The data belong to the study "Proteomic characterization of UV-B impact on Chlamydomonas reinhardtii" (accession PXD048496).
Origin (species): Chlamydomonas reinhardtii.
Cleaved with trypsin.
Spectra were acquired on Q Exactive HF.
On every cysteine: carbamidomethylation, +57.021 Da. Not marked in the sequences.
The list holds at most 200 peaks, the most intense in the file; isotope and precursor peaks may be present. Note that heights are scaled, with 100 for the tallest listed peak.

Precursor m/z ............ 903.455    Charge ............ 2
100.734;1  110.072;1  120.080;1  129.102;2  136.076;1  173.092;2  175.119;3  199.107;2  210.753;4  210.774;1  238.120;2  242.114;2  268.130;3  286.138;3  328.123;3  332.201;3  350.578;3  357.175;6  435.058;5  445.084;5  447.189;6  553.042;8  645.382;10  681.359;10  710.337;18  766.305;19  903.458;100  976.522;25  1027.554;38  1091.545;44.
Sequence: TASPTSAVDAM(+15.99)LLQQTR (good)
Monoisotopic mass: 1804.8989 Da | Matched intensity: 71% | Bond coverage: 5 of 16 | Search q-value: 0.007 | Protein: Uncharacterized protein (CHLRE_16g696000v5, A0A2K3CS95) | Location: 1393-1409 | Protein's organism: Chlamydomonas reinhardtii | Observed mass: 1804.895 Da | Order not shown by the fragments: T1-A2, S3-P4, T5-V8, A10-T16
Fragment annotation:
b2+ 173.092
y1+ 175.119
b3-H2O+ 242.114
SPT-H2O internal 268.130
SPT internal 286.138
b4+ 357.175
DAM(+15.99)L internal 447.189
p++ 903.458
y8+ 976.522
y9-CH4SO+ 1027.554
y9+ 1091.545